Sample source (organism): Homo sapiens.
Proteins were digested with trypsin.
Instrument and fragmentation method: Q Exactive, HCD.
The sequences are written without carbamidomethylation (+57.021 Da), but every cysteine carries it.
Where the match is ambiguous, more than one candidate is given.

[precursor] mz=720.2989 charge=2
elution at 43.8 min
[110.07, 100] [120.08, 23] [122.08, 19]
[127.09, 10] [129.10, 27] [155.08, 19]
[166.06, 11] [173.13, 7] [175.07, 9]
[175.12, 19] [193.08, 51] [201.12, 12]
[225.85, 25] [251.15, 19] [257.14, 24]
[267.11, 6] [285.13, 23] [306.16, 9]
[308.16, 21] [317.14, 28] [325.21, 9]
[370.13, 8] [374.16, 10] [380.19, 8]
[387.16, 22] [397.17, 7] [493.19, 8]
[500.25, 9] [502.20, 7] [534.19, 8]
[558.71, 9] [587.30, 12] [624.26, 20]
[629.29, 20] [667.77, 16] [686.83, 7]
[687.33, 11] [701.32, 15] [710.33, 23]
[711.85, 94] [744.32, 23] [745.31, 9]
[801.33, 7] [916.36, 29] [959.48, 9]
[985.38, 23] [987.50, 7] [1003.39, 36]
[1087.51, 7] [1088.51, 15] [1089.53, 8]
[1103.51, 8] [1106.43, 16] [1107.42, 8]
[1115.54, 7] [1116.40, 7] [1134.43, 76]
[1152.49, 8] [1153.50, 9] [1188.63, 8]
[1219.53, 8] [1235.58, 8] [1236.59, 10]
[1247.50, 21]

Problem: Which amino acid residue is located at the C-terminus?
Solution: Serine, i.e. S.

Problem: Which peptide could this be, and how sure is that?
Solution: RDDIEDGDSMISS (prob. 0.99)

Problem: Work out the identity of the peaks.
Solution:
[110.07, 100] [n/a] [120.08, 23] [n/a] [122.08, 19] [n/a]
[127.09, 10] [n/a] [129.10, 27] [n/a] [155.08, 19] [n/a]
[166.06, 11] [n/a] [173.13, 7] [n/a] [175.07, 9] [y(2)-H2O]
[175.12, 19] [n/a] [193.08, 51] [y(2)] [201.12, 12] [n/a]
[225.85, 25] [n/a] [251.15, 19] [n/a] [257.14, 24] [n/a]
[267.11, 6] [n/a] [285.13, 23] [n/a] [306.16, 9] [y(3)]
[308.16, 21] [n/a] [317.14, 28] [n/a] [325.21, 9] [n/a]
[370.13, 8] [b(3)-NH3] [374.16, 10] [n/a] [380.19, 8] [n/a]
[387.16, 22] [b(3)] [397.17, 7] [n/a] [493.19, 8] [b(9)-H2O++]
[500.25, 9] [b(4)] [502.20, 7] [b(9)++] [534.19, 8] [n/a]
[558.71, 9] [b(10)-H2O++] [587.30, 12] [n/a] [624.26, 20] [b(11)++]
[629.29, 20] [b(5)] [667.77, 16] [b(12)++] [686.83, 7] [n/a]
[687.33, 11] [n/a] [701.32, 15] [n/a] [710.33, 23] [n/a]
[711.85, 94] [n/a] [744.32, 23] [b(6)] [745.31, 9] [n/a]
[801.33, 7] [b(7)] [916.36, 29] [b(8)] [959.48, 9] [n/a]
[985.38, 23] [b(9)-H2O] [987.50, 7] [n/a] [1003.39, 36] [b(9)]
[1087.51, 7] [n/a] [1088.51, 15] [n/a] [1089.53, 8] [n/a]
[1103.51, 8] [n/a] [1106.43, 16] [a(10)] [1107.42, 8] [n/a]
[1115.54, 7] [n/a] [1116.40, 7] [n/a] [1134.43, 76] [b(10)]
[1152.49, 8] [n/a] [1153.50, 9] [n/a] [1188.63, 8] [n/a]
[1219.53, 8] [a(11)] [1235.58, 8] [n/a] [1236.59, 10] [n/a]
[1247.50, 21] [b(11)]